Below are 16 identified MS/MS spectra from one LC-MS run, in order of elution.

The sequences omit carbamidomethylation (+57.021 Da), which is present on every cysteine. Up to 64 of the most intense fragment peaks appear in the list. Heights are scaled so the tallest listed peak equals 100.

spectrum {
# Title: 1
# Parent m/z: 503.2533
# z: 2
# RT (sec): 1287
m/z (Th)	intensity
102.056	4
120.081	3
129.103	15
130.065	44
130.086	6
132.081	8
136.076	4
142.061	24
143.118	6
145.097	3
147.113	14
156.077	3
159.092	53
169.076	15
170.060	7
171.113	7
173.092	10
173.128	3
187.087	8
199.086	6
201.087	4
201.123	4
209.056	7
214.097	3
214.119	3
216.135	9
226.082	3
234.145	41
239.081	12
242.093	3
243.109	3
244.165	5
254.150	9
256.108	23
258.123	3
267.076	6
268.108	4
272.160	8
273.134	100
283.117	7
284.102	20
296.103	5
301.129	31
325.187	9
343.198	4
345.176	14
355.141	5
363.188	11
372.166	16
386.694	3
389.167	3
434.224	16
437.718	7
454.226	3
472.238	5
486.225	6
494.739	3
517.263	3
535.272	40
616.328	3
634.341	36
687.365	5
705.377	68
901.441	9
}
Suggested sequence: NWAVTAESK
Estimated confidence: confident, 99%
Other possibilities: none in contention
Explained peaks: 147.113 = y1, 234.145 = y2, 363.188 = y3, 434.224 = y4, 535.272 = y5, 634.341 = y6, 705.377 = y7, 301.129 = b2, 372.166 = b3, 129.103 = y1-H2O, 130.086 = y1-NH3, 216.135 = y2-H2O, 345.176 = y3-H2O, 517.263 = y5-H2O, 616.328 = y6-H2O, 687.365 = y7-H2O, 437.718 = y8-NH3++, 283.117 = b2-H2O, 284.102 = b2-NH3, 355.141 = b3-NH3, 273.134 = a2, 494.739 = parent-NH3++, 143.118 = int(AV-CO), 145.097 = int(TA-CO), 171.113 = int(AV), 173.092 = int(TA), 173.128 = int(VT-CO), 201.087 = int(AE), 201.123 = int(VT), 254.150 = int(AVT-H2O), 258.123 = int(WA), 272.160 = int(AVT), 343.198 = int(AVTA), 389.167 = int(TAES), 102.056 = Imm-E, 159.092 = Imm-W

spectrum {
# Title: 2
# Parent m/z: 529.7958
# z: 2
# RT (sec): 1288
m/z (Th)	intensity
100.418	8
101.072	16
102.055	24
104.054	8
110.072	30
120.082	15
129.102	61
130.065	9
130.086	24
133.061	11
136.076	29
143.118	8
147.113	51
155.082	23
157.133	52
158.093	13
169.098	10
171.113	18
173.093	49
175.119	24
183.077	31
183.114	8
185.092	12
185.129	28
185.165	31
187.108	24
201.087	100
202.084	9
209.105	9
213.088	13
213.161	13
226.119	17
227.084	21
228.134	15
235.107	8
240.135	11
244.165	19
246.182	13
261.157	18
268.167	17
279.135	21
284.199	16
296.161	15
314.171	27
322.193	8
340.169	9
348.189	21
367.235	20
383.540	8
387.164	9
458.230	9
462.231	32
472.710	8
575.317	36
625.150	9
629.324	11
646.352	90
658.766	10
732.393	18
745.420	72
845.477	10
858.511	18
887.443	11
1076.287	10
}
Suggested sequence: EAIVALNSNK
Estimated confidence: confident, 99%
Other possibilities: none in contention
Explained peaks: 147.113 = y1, 261.157 = y2, 348.189 = y3, 462.231 = y4, 575.317 = y5, 646.352 = y6, 745.420 = y7, 858.511 = y8, 201.087 = b2, 314.171 = b3, 129.102 = y1-H2O, 130.086 = y1-NH3, 629.324 = y6-NH3, 183.077 = b2-H2O, 296.161 = b3-H2O, 102.055 = a1, 173.093 = a2, 143.118 = int(VA-CO), 157.133 = int(AI-CO), 171.113 = int(VA), 185.129 = int(AI), 185.165 = int(IV-CO), 202.084 = int(NS), 213.161 = int(IV), 228.134 = int(LN), 284.199 = int(AIV)

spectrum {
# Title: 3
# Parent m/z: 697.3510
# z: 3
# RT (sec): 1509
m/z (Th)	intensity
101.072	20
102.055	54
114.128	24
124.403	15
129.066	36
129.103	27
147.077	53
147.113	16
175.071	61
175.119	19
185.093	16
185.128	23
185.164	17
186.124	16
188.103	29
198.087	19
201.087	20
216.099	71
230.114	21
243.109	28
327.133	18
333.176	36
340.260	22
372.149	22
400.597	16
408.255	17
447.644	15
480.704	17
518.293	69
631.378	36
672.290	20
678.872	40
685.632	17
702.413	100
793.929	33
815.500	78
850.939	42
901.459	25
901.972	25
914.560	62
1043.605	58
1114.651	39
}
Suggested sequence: SSNTDTQNQAEVIALGKGEK
Estimated confidence: confident, 99%
Other possibilities: none in contention
Explained peaks: 147.113 = y1, 333.176 = y3, 518.293 = y5, 631.378 = y6, 702.413 = y7, 815.500 = y8, 408.255 = y8++, 914.560 = y9, 1043.605 = y10, 1114.651 = y11, 678.872 = y13++, 850.939 = y16++, 901.459 = y17++, 175.071 = b2, 129.103 = y1-H2O, 372.149 = b4-H2O, 147.077 = a2, 185.128 = int(IA), 186.124 = int(GK), 188.103 = int(NT-CO), 198.087 = int(NT-H2O), 201.087 = int(AE), 216.099 = int(NT), 230.114 = int(TQ), 243.109 = int(QN), 101.072 = Imm-Q, 102.055 = Imm-E

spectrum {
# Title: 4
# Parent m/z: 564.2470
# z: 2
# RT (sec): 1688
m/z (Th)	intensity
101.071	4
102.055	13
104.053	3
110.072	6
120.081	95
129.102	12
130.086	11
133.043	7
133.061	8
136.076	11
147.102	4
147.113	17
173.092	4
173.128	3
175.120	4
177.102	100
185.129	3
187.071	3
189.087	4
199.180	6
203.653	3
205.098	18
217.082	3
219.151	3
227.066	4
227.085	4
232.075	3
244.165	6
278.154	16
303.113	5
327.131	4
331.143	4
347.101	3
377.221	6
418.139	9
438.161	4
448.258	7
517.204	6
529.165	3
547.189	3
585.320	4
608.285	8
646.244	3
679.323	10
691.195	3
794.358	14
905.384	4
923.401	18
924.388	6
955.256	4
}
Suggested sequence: GFEDACAVMK
Estimated confidence: confident, 99%
Other possibilities: none in contention
Explained peaks: 147.113 = y1, 278.154 = y2, 377.221 = y3, 448.258 = y4, 608.285 = y5, 679.323 = y6, 794.358 = y7, 923.401 = y8, 205.098 = b2, 129.102 = y1-H2O, 130.086 = y1-NH3, 905.384 = y8-H2O, 177.102 = a2, 187.071 = int(DA), 232.075 = int(AC), 303.113 = int(ACA), 331.143 = int(CAV), 347.101 = int(DAC), 418.139 = int(DACA), 102.055 = Imm-E, 104.053 = Imm-M, 120.081 = Imm-F, 133.043 = Imm-C(cam)

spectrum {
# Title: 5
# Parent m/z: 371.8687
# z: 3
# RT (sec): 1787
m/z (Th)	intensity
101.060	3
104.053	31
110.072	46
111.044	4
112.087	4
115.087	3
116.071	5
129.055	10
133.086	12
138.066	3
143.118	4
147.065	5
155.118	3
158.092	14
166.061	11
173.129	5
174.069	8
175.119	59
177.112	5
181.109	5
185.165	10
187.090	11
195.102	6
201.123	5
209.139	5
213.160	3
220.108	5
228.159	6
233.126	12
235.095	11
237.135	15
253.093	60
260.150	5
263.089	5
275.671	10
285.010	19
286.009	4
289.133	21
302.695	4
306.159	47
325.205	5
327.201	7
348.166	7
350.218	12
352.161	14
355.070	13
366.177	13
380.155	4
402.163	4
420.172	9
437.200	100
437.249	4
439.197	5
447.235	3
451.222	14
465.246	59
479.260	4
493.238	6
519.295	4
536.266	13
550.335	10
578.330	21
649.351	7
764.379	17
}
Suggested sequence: LVHDLVMMR
Estimated confidence: confident, 99%
Other possibilities: none in contention
Explained peaks: 175.119 = y1, 306.159 = y2, 437.200 = y3, 536.266 = y4, 649.351 = y5, 764.379 = y6, 451.222 = y7++, 213.160 = b2, 350.218 = b3, 465.246 = b4, 233.126 = b4++, 578.330 = b5, 158.092 = y1-NH3, 289.133 = y2-NH3, 420.172 = y3-NH3, 447.235 = b4-H2O, 185.165 = a2, 437.249 = a4, 550.335 = a5, 209.139 = int(VH-CO), 235.095 = int(MM-CO), 237.135 = int(VH), 253.093 = int(HD), 263.089 = int(MM), 352.161 = int(VHD), 366.177 = int(HDL), 104.053 = Imm-M, 110.072 = Imm-H, 112.087 = Imm-R-NH3

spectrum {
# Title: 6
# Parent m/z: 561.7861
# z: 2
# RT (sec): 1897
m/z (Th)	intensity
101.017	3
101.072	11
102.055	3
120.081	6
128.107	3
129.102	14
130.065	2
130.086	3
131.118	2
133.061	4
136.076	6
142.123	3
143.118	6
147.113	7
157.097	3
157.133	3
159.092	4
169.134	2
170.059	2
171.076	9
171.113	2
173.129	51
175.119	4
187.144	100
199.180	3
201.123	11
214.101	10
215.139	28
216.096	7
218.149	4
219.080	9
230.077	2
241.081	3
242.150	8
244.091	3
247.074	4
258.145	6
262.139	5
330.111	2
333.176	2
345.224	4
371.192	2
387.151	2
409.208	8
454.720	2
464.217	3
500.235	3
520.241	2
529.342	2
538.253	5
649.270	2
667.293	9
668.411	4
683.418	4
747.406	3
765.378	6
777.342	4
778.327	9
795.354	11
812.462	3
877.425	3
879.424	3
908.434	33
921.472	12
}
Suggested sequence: TIIQEEFDK
Estimated confidence: confident, 99%
Other possibilities: none in contention
Explained peaks: 147.113 = y1, 262.139 = y2, 409.208 = y3, 538.253 = y4, 667.293 = y5, 795.354 = y6, 908.434 = y7, 454.720 = y7++, 215.139 = b2, 129.102 = y1-H2O, 130.086 = y1-NH3, 520.241 = y4-H2O, 777.342 = y6-H2O, 778.327 = y6-NH3, 187.144 = a2, 242.150 = int(IQ), 371.192 = int(IQE), 387.151 = int(QEE), 500.235 = int(IQEE), 101.072 = Imm-Q, 102.055 = Imm-E, 120.081 = Imm-F

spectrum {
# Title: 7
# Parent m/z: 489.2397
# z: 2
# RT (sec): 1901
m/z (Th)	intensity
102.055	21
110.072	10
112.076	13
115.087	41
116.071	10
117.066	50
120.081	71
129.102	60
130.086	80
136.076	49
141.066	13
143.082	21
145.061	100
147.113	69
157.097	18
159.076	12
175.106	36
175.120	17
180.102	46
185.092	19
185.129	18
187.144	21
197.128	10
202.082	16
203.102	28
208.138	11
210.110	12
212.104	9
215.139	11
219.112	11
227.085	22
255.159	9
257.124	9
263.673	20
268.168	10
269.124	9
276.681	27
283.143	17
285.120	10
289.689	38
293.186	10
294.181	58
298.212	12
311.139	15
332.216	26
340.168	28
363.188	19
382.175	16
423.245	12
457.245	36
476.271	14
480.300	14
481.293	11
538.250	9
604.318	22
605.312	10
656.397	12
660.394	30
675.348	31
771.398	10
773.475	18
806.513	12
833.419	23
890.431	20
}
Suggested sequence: SGGTAFYFK
Estimated confidence: confident, 99%
Other possibilities: none in contention
Explained peaks: 147.113 = y1, 294.181 = y2, 457.245 = y3, 604.318 = y4, 675.348 = y5, 833.419 = y7, 145.061 = b2, 202.082 = b3, 129.102 = y1-H2O, 130.086 = y1-NH3, 285.120 = b4-H2O, 117.066 = a2, 141.066 = int(GT-H2O), 159.076 = int(GT), 219.112 = int(AF), 283.143 = int(FY-CO), 311.139 = int(FY), 382.175 = int(AFY), 120.081 = Imm-F, 136.076 = Imm-Y

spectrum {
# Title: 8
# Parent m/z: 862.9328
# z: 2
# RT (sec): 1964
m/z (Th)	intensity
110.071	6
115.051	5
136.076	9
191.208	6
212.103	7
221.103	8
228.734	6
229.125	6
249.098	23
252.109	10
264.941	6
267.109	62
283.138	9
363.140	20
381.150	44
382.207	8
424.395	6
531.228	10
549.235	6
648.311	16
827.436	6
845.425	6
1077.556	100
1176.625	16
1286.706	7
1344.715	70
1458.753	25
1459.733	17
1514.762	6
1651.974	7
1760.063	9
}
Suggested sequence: EHNPAVPYTVEEIAR
Estimated confidence: probable, 90%
Other possibilities: none in contention
Explained peaks: 1077.556 = y9, 1176.625 = y10, 1344.715 = y12, 1458.753 = y13, 267.109 = b2, 381.150 = b3, 549.235 = b5, 648.311 = b6, 229.125 = y2-NH3, 249.098 = b2-H2O, 363.140 = b3-H2O, 531.228 = b5-H2O, 212.103 = int(NP), 252.109 = int(HN), 283.138 = int(NPA), 382.207 = int(NPAV), 110.071 = Imm-H, 136.076 = Imm-Y

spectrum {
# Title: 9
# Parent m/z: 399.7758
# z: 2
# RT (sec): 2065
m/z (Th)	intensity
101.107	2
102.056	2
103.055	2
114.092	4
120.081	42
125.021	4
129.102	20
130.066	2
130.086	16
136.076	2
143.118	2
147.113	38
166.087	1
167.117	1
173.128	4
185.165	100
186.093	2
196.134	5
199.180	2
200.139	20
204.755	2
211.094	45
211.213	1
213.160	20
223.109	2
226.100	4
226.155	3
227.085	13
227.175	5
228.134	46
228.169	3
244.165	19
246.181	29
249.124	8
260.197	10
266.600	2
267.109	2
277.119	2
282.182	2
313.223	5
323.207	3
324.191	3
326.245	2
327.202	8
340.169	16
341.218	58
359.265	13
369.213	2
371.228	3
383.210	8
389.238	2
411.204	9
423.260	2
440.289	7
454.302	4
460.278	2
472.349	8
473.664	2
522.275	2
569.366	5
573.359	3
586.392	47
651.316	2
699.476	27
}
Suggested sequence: VINLLVK
Estimated confidence: confident, 99%
Other possibilities: none in contention
Explained peaks: 147.113 = y1, 246.181 = y2, 359.265 = y3, 472.349 = y4, 586.392 = y5, 699.476 = y6, 213.160 = b2, 327.202 = b3, 440.289 = b4, 129.102 = y1-H2O, 130.086 = y1-NH3, 228.169 = y2-H2O, 569.366 = y5-NH3, 423.260 = b4-NH3, 185.165 = a2, 199.180 = int(LL-CO), 200.139 = int(IN-CO), 227.175 = int(LL), 228.134 = int(IN), 326.245 = int(LLV), 341.218 = int(INL), 454.302 = int(INLL), 101.107 = Imm-K

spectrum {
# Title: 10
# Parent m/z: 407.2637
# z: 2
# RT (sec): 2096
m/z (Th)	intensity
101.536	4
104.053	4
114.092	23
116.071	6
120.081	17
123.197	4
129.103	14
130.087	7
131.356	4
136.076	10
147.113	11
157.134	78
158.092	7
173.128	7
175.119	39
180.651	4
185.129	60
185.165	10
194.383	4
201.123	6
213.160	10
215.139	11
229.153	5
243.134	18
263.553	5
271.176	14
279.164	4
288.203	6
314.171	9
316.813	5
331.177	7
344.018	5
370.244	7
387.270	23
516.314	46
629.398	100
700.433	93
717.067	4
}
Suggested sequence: IALEVLR
Estimated confidence: probable, 95%
Other possibilities: none in contention
Explained peaks: 175.119 = y1, 288.203 = y2, 387.270 = y3, 516.314 = y4, 629.398 = y5, 700.433 = y6, 185.129 = b2, 158.092 = y1-NH3, 271.176 = y2-NH3, 370.244 = y3-NH3, 157.134 = a2, 185.165 = int(VL-CO), 213.160 = int(VL), 215.139 = int(LE-CO), 243.134 = int(LE), 314.171 = int(ALE)

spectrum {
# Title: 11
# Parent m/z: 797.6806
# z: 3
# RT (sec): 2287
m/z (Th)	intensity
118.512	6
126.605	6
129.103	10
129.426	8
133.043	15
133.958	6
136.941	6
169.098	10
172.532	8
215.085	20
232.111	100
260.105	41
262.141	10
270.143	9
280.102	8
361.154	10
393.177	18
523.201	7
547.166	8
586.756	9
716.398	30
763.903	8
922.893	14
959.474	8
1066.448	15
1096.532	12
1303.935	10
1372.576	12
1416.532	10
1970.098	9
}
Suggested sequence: CVTSVNCACGWHAGDPLIMDK
Estimated confidence: probable, 90%
Other possibilities: none in contention
Explained peaks: 262.141 = y2, 393.177 = y3, 716.398 = y6, 959.474 = y9, 1096.532 = y10, 922.893 = y16++, 260.105 = b2, 361.154 = b3, 129.103 = y1-H2O, 133.043 = a1, 232.111 = a2

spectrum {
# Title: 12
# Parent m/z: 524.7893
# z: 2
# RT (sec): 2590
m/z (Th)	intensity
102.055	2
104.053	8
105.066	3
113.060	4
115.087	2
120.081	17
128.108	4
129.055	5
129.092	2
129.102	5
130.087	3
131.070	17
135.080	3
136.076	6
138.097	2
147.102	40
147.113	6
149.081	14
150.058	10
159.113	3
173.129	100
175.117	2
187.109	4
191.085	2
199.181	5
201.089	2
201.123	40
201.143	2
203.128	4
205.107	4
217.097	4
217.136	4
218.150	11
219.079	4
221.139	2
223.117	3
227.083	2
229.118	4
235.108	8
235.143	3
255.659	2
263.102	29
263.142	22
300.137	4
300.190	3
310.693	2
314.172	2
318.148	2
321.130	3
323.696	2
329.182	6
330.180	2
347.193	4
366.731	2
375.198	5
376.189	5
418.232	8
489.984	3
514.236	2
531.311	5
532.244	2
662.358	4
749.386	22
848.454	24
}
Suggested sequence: SIVSMIAEAK
Estimated confidence: confident, 99%
Other possibilities: none in contention
Explained peaks: 147.113 = y1, 218.150 = y2, 347.193 = y3, 418.232 = y4, 531.311 = y5, 662.358 = y6, 749.386 = y7, 375.198 = y7++, 848.454 = y8, 201.123 = b2, 300.190 = b3, 129.102 = y1-H2O, 130.087 = y1-NH3, 329.182 = y3-H2O, 173.129 = a2, 159.113 = int(VS-CO), 187.109 = int(VS), 191.085 = int(SM-CO), 201.089 = int(AE), 219.079 = int(SM), 300.137 = int(VSM-H2O), 314.172 = int(IAE), 318.148 = int(VSM), 102.055 = Imm-E, 104.053 = Imm-M

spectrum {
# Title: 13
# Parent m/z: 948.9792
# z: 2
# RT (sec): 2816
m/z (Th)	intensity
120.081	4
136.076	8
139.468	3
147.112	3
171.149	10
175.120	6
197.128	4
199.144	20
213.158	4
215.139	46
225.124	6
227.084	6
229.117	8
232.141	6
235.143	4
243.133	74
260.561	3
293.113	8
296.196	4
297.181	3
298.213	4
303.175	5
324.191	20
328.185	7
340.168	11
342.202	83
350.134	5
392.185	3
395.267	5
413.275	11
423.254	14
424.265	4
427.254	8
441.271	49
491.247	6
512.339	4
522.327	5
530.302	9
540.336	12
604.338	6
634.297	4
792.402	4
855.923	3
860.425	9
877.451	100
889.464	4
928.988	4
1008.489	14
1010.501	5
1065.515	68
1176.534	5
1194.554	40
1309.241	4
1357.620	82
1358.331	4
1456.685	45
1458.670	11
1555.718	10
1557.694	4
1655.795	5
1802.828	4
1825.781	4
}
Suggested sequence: EIVVVYEGMPSYGGLAGR
Estimated confidence: confident, 99%
Other possibilities: none in contention
Explained peaks: 175.120 = y1, 232.141 = y2, 303.175 = y3, 530.302 = y6, 877.451 = y9, 1008.489 = y10, 1065.515 = y11, 1194.554 = y12, 1357.620 = y13, 1456.685 = y14, 243.133 = b2, 342.202 = b3, 441.271 = b4, 540.336 = b5, 889.464 = b8, 860.425 = y9-NH3, 1176.534 = y12-H2O, 225.124 = b2-H2O, 324.191 = b3-H2O, 423.254 = b4-H2O, 522.327 = b5-H2O, 215.139 = a2, 413.275 = a4, 171.149 = int(VV-CO), 199.144 = int(VV), 213.158 = int(IV), 293.113 = int(YE), 298.213 = int(VVV), 350.134 = int(YEG), 491.247 = int(VVYE), 136.076 = Imm-Y

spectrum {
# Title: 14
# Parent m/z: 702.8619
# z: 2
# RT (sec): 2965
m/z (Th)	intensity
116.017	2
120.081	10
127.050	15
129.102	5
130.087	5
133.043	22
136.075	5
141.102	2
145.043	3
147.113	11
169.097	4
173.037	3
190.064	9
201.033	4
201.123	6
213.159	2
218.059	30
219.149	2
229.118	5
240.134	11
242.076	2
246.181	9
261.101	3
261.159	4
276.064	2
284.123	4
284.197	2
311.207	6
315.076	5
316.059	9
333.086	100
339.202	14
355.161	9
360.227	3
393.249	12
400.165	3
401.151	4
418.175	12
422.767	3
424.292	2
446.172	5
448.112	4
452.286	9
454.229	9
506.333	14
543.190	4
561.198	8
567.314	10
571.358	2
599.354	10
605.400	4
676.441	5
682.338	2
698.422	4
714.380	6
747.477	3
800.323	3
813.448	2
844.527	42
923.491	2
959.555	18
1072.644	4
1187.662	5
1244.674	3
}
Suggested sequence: CGDIDPAAVLFVK
Estimated confidence: confident, 99%
Other possibilities: none in contention
Explained peaks: 147.113 = y1, 246.181 = y2, 393.249 = y3, 506.333 = y4, 605.400 = y5, 676.441 = y6, 747.477 = y7, 844.527 = y8, 422.767 = y8++, 959.555 = y9, 1072.644 = y10, 1187.662 = y11, 1244.674 = y12, 218.059 = b2, 333.086 = b3, 446.172 = b4, 561.198 = b5, 800.323 = b8, 129.102 = y1-H2O, 130.087 = y1-NH3, 315.076 = b3-H2O, 543.190 = b5-H2O, 133.043 = a1, 190.064 = a2, 418.175 = a4, 141.102 = int(PA-CO), 169.097 = int(PA), 201.123 = int(DI-CO), 213.159 = int(VL), 229.118 = int(DI), 240.134 = int(PAA), 261.159 = int(LF), 284.123 = int(DPA), 284.197 = int(AVL), 339.202 = int(PAAV), 355.161 = int(DPAA), 360.227 = int(VLF), 452.286 = int(PAAVL), 599.354 = int(PAAVLF), 120.081 = Imm-F

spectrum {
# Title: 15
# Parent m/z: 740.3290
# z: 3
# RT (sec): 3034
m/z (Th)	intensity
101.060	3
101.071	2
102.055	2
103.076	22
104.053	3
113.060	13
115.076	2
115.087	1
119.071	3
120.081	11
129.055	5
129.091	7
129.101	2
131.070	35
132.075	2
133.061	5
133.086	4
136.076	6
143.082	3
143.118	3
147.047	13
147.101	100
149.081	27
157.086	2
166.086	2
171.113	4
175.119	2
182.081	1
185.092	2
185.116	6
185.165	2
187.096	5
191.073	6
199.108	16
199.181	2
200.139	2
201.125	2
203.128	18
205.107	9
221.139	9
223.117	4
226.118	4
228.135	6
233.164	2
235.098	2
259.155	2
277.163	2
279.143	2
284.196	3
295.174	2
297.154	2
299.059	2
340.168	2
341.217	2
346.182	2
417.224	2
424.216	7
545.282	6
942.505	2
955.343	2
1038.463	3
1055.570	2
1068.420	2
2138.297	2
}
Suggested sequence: DPDYGMFELISSSTMGAAGNR
Estimated confidence: probable, 90%
Other possibilities: none in contention
Explained peaks: 175.119 = y1, 346.182 = y3, 417.224 = y4, 545.282 = y6, 1038.463 = y11, 955.343 = b8, 1068.420 = b9, 185.092 = a2, 102.055 = Imm-E, 104.053 = Imm-M, 120.081 = Imm-F, 136.076 = Imm-Y

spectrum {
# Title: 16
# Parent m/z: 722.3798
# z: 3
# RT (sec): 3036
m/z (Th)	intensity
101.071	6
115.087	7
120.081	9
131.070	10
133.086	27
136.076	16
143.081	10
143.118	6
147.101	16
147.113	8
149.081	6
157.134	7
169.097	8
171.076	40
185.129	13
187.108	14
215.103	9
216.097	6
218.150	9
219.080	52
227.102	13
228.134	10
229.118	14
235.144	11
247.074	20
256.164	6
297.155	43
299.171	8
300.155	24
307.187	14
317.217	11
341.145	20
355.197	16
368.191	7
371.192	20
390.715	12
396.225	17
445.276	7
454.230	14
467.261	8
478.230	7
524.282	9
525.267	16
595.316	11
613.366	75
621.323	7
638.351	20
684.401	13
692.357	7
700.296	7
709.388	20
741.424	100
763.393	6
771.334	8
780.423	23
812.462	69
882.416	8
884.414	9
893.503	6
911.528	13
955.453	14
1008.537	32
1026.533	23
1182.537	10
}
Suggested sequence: DMPENLALAALDVAGAPAQVAK
Estimated confidence: confident, 99%
Other possibilities: none in contention
Explained peaks: 147.113 = y1, 218.150 = y2, 317.217 = y3, 445.276 = y4, 613.366 = y6, 307.187 = y6++, 684.401 = y7, 741.424 = y8, 812.462 = y9, 911.528 = y10, 247.074 = b2, 700.296 = b6, 771.334 = b7, 884.414 = b8, 955.453 = b9, 1008.537 = y11-H2O, 219.080 = a2, 115.087 = int(AA-CO), 143.081 = int(AA), 157.134 = int(LA-CO), 169.097 = int(AP), 185.129 = int(LA), 187.108 = int(DV-CO), 215.103 = int(DV), 227.102 = int(PE), 228.134 = int(NL), 229.118 = int(LD), 256.164 = int(ALA), 297.155 = int(PAQ), 299.171 = int(NLA), 300.155 = int(ALD), 341.145 = int(PEN), 368.191 = int(APAQ), 371.192 = int(AALD), 396.225 = int(PAQV), 454.230 = int(PENL), 467.261 = int(PAQVA), 525.267 = int(PENLA), 638.351 = int(PENLAL), 101.071 = Imm-Q

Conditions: Proteins were proteolysed with trypsin. Fragmentation was carried out by HCD, with Q Exactive HF as the instrument.